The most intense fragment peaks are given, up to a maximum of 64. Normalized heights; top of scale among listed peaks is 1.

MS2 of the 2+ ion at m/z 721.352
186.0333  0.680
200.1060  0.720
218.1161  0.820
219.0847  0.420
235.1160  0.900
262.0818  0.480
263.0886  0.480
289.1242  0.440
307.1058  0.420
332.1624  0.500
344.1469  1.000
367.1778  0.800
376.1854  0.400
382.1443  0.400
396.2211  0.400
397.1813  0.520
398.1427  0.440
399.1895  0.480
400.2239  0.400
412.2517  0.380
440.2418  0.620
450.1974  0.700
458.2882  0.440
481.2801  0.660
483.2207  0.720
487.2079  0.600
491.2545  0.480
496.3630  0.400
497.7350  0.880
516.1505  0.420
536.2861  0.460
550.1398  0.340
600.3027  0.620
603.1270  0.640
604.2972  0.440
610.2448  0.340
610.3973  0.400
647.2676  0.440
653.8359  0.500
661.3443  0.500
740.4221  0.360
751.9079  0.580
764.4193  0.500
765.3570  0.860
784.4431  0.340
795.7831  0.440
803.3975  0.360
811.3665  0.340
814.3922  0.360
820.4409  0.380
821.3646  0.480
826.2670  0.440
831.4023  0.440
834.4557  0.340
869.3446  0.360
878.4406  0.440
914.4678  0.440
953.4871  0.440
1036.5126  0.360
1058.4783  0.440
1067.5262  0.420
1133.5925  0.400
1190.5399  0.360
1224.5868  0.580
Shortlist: {"DFIKNM(+15.99)ITGTSQA": 0.90}
Monoisotopic mass: 1440.6919 Da; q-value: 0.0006
Fragment annotation: 376.1854: b3; 765.3570: b6; 878.4406: b7; 1036.5126: b9; 1224.5868: b11

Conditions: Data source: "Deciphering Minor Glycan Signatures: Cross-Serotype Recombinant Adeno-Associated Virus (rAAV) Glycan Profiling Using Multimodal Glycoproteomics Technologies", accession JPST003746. Conditions of this sample: organism: adeno-associated virus (recombinant vector); strain: AAV serotype 5; material: purified recombinant AAV vector preparation. Peptides were produced with Asp-N as the protease. Instrument for these spectra: timsTOF fleX MALDI-2.